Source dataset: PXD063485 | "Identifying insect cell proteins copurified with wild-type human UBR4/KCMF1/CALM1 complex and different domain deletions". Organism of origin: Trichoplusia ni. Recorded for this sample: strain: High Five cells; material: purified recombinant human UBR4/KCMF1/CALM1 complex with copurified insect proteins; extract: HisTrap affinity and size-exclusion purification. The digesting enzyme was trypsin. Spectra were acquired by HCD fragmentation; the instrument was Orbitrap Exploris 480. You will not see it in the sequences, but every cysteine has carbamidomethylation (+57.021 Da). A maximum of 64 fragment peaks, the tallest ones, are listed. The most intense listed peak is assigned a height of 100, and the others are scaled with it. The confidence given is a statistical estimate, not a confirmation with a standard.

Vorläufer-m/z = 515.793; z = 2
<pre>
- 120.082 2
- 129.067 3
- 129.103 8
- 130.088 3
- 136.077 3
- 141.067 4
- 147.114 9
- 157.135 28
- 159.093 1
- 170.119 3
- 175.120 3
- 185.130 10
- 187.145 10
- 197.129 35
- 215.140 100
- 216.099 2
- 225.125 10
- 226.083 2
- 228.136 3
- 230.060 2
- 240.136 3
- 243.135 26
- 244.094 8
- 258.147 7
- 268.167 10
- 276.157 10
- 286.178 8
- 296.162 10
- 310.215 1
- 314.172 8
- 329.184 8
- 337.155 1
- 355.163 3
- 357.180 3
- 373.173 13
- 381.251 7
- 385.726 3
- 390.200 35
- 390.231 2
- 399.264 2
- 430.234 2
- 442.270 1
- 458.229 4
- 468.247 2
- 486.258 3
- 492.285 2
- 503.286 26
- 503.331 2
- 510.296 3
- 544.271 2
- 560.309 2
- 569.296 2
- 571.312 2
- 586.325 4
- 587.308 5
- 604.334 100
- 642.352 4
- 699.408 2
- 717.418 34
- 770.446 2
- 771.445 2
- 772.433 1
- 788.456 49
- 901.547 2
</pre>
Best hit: ELAITLNEK [secure, 99%]
Modified residues: none
Molecular formula: C45H79N11O16
Calculated monoisotopic mass: 1029.5706 Da
Matched intensity: 83%
Bond coverage: 8 of 8
Source protein: FACT complex subunit (LOC113504542, A0A7E5WQQ8)
Precursor neutral mass: 1029.571 Da
Residues whose order the peaks leave open: none
What each peak is:
- 129.103: y1-H2O
- 130.088: y1-NH3
- 147.114: y1
- 157.135: int(LA-CO)
- 185.130: int(LA)
- 215.140: a2
- 216.099: int(NE-CO)
- 225.125: b2-H2O
- 226.083: int(NE-H2O)
- 228.136: int(LN)
- 243.135: b2
- 244.094: int(NE)
- 258.147: y2-H2O
- 276.157: y2
- 286.178: a3
- 296.162: b3-H2O
- 314.172: b3
- 329.184: int(TLN)
- 357.180: int(LNE)
- 373.173: y3-NH3
- 385.726: y7-H2O^2+
- 390.200: y3
- 399.264: int(LAIT)
- 442.270: y8-H2O^2+
- 458.229: int(TLNE)
- 486.258: y4-NH3
- 503.286: y4
- 510.296: b5-H2O
- 586.325: y5-H2O
- 587.308: y5-NH3
- 604.334: y5
- 699.408: y6-H2O
- 717.418: y6
- 770.446: y7-H2O
- 788.456: y7
- 901.547: y8